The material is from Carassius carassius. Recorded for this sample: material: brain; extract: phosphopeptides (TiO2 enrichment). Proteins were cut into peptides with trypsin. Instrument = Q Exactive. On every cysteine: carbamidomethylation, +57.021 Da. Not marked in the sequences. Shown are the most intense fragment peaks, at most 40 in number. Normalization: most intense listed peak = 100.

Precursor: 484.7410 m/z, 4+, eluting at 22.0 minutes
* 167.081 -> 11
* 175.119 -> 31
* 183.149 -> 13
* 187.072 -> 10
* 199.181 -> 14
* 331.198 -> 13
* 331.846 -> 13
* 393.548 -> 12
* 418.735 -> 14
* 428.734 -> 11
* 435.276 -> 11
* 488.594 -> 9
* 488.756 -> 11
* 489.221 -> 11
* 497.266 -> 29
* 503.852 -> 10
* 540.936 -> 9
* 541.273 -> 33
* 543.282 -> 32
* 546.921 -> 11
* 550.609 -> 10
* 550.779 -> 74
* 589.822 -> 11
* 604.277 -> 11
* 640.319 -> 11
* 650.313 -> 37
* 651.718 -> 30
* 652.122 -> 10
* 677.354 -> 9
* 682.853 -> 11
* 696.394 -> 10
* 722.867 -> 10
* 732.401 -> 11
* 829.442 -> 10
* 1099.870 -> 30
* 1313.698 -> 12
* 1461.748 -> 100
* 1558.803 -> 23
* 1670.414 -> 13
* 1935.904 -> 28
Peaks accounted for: [(175.119, "y1 +R"), (428.734, "y7^2"), (497.266, "y8^2 +H"), (331.846, "y8^3"), (589.822, "y10^2 +GK"), (393.548, "y10^3"), (682.853, "y12^2 +AD"), (1461.748, "y13 +P"), (1558.803, "y14 +P"), (488.756, "y8-17^2"), (722.867, "y13-17^2"), (183.149, "a2")]
Match: PIS(ph)PPADGKHEALDRPR (strong, 90%)
Mods: phosphorylation on S3
Chemical formula: C80H131N26O28P
Calculated monoisotopic mass: 1934.9364 Da
Explained intensity: 36%
Backbone bonds with an ion: 7 of 16
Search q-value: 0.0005
Precursor neutral mass: 1934.935 Da